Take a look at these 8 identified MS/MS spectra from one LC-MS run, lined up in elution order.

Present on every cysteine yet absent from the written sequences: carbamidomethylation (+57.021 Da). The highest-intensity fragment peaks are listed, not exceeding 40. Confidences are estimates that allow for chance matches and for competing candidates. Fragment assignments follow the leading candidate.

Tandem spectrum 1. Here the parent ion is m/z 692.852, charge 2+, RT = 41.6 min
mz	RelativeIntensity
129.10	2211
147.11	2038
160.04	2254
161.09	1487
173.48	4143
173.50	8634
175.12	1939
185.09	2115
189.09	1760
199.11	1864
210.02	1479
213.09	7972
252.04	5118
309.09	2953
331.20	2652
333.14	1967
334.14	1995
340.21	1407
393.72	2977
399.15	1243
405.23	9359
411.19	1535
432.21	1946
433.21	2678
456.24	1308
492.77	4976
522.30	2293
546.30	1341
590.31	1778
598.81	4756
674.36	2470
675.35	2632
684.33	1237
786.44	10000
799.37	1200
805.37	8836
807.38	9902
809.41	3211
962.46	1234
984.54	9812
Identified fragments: 786.44 y8, 984.54 y10, 492.77 y10^2+, 598.81 y12^2+, 393.72 y8^2+, 331.20 y3, 129.10 y1-H2O, 147.11 y1, 590.31 y6, 189.09 b2, 411.19 internal PDPT, 161.09 a2, 456.24 internal PVSTA
Peptide call: TSPDPTPVSTAPSK
Conf.: fairly high
Modifications: none
Molecular formula: C59H97N15O23
Calculated monoisotopic mass: 1383.6882 Da
Species: Mus musculus
Observed mass: 1383.689 Da

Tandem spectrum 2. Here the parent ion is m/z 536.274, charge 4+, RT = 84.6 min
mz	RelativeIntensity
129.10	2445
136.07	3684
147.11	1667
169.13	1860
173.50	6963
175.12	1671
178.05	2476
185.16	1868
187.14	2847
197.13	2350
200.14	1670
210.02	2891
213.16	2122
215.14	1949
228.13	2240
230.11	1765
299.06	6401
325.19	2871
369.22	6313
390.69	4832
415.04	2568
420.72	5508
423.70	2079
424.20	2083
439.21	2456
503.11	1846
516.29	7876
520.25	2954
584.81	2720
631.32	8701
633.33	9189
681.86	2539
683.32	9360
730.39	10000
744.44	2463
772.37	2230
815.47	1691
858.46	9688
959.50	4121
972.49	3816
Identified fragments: 730.39 y15^2+, 683.32 b5, 633.33 y13^2+, 390.69 b6^2+, 972.49 y10, 136.07 Y immonium, 520.25 b4, 584.81 y12^2+, 681.86 y14^2+, 439.21 b7^2+, 772.37 y8, 175.12 y1
Peptide call: SRFEYPPPPVSLGSSSHAAR
Conf.: fairly high
Modifications: none
Molecular formula: C95H144N28O29
Calculated monoisotopic mass: 2141.0654 Da
Species: Mus musculus
Observed mass: 2141.067 Da

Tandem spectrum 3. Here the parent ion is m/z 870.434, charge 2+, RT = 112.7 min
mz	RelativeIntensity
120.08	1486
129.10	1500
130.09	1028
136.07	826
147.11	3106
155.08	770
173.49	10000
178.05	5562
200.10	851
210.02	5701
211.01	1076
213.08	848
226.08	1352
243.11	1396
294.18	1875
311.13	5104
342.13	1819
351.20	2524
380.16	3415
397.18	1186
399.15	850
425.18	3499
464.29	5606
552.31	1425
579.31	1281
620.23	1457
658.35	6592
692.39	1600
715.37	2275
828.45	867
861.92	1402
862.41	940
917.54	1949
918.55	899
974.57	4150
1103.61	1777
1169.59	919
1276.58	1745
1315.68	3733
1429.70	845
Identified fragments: 658.35 y12^2+, 464.29 y4, 311.13 b3, 974.57 y9, 1315.68 y12, 425.18 b4, 147.11 y1, 351.20 y3, 715.37 y13^2+, 917.54 y8, 294.18 y2, 342.13 internal PDE, 1103.61 y10, 1276.58 b12, 692.39 y6, 129.10 y1-H2O, 120.08 F immonium, 620.23 b6-NH3, 552.31 y10^2+, 861.92 precursor-NH3^2+, 243.11 internal QN, 579.31 y5, 397.18 a4, 130.09 y1-NH3, 200.10 internal AQ, 399.15 internal PDEG, 213.08 internal PD, 155.08 a2
Peptide call: (pyro)-QAQNPDEGPKLDLGFK
Conf.: high
Modifications: cyclisation to pyroglutamate on the N-terminus
Molecular formula: C77H118N20O26
Calculated monoisotopic mass: 1738.8526 Da
Species: Mus musculus
Observed mass: 1738.853 Da

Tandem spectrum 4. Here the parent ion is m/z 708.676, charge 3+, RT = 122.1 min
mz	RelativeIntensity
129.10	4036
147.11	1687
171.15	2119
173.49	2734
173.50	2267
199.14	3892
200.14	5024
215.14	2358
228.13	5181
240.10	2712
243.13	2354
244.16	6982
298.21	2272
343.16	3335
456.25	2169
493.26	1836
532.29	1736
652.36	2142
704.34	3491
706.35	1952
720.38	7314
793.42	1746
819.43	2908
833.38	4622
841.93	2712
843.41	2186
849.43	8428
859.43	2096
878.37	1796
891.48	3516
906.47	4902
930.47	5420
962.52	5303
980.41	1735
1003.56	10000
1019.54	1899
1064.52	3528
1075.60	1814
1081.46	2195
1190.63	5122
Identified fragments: 244.16 y2, 930.47 y8, 833.38 b7, 129.10 y1-H2O, 704.34 b6, 1081.46 b9, 859.43 y7, 532.29 b4, 980.41 b8, 147.11 y1
Peptide call: RFLDGDEM(ox)TLADCNLLPK
Conf.: high
Modifications: oxidation on M8
Molecular formula: C90H146N24O31S2
Calculated monoisotopic mass: 2123.0027 Da
Species: Mus musculus
Observed mass: 2123.006 Da

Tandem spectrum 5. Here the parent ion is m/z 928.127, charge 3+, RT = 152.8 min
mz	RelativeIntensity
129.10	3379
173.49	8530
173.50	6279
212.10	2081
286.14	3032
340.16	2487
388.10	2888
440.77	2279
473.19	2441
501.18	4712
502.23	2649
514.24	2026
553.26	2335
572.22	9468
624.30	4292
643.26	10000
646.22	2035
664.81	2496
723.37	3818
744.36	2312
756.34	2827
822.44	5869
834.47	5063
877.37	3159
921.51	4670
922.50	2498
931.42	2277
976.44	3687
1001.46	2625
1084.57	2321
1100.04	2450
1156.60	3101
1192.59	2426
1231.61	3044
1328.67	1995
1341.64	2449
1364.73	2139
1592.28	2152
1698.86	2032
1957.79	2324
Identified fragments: 822.44 y7, 921.51 y8, 624.30 y5, 723.37 y6, 129.10 y1-H2O, 286.14 internal PTS, 502.23 b5, 1001.46 b10, 664.81 b13^2+, 1341.64 y11, 553.26 y4, 1084.57 y9, 931.42 b17^2+
Peptide call: KSGNDPTSVDPMVLEQYVVVADYQK
Conf.: fairly high
Modifications: none
Molecular formula: C122H192N30O42S
Calculated monoisotopic mass: 2781.3531 Da
Species: Mus musculus
Observed mass: 2781.359 Da

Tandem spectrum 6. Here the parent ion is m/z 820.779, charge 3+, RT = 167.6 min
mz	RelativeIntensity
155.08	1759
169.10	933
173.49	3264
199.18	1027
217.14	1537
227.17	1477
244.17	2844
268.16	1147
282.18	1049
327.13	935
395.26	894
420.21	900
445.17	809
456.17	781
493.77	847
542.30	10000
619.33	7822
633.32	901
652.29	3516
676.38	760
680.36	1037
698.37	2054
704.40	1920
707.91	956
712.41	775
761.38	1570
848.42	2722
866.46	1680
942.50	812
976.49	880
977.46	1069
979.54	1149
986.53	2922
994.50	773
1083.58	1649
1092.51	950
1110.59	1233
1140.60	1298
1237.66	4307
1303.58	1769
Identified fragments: 542.30 y10^2+, 619.33 y12^2+, 1237.66 y12, 986.53 y9, 244.17 y2, 704.40 y6, 155.08 internal PG, 866.46 y17-NH3^2+, 1083.58 y10, 217.14 a2, 1140.60 y11, 1110.59 b11, 268.16 internal LPG, 282.18 internal PAL, 169.10 internal PA, 493.77 y9^2+, 942.50 b9, 712.41 b7
Peptide call: MLPGLSITEPALPGPPNAPYSLPK
Conf.: fairly high
Modifications: none
Molecular formula: C114H182N26O32S
Calculated monoisotopic mass: 2459.3134 Da
Species: Mus musculus
Observed mass: 2459.315 Da
Further peaks fit a co-eluting peptide: ILLSVVSMLAEPNDESGANVDASK (3+), giving 227.17 b2, 420.21 y4, 633.32 y6, 761.38 y8, 848.42 y9, 1303.58 y13

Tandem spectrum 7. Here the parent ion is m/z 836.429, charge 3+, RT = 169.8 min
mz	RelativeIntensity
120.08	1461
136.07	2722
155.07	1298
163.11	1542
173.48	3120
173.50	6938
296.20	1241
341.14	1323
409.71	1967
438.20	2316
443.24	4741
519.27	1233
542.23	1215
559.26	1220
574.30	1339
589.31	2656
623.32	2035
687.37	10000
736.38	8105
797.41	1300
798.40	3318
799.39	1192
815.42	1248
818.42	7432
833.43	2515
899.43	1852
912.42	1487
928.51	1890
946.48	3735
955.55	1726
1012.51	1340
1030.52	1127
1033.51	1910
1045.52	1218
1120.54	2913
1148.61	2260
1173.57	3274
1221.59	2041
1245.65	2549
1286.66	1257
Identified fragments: 687.37 y7, 798.40 y8-NH3, 136.07 Y immonium, 1148.61 y11, 928.51 y9, 899.43 b9-H2O, 1012.51 b10-H2O, 341.14 internal PAGD, 797.41 y8-H2O, 815.42 y8, 519.27 y5, 559.26 b5, 542.23 b5-NH3, 1030.52 b10
Peptide call: QEGLMISASLLSEGYLQPAGDLSK
Conf.: fairly high
Modifications: none
Molecular formula: C109H179N27O38S
Calculated monoisotopic mass: 2506.2625 Da
Species: Mus musculus
Observed mass: 2506.265 Da

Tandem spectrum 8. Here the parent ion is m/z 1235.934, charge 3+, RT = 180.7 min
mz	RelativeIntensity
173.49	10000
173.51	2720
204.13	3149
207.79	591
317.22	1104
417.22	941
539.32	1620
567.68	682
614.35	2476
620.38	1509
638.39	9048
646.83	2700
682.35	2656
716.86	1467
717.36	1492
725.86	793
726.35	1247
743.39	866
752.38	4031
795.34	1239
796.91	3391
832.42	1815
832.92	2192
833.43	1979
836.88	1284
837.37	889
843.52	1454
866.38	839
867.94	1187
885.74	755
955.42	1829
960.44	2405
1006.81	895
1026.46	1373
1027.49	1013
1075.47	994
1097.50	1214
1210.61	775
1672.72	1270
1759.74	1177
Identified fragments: 638.39 b7, 204.13 y2, 614.35 y6, 960.44 y9, 539.32 b6, 620.38 b7-H2O, 836.88 y15^2+, 1672.72 y15, 726.35 y7-NH3, 1759.74 y16, 317.22 y3, 1075.47 y10, 743.39 y7
Peptide call: SPGLLAVPPEEMAASAAAAIVSPEEELDGCEPEAIGK
Conf.: fairly high
Modifications: only the fixed ones
Molecular formula: C159H257N39O58S2
Calculated monoisotopic mass: 3704.7801 Da
Species: Mus musculus
Observed mass: 3704.780 Da

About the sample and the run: The origin of the sample is Mus musculus. Proteolytic enzyme: trypsin. The peptide ions were fragmented by HCD; the mass spectrometer was Orbitrap Fusion Lumos.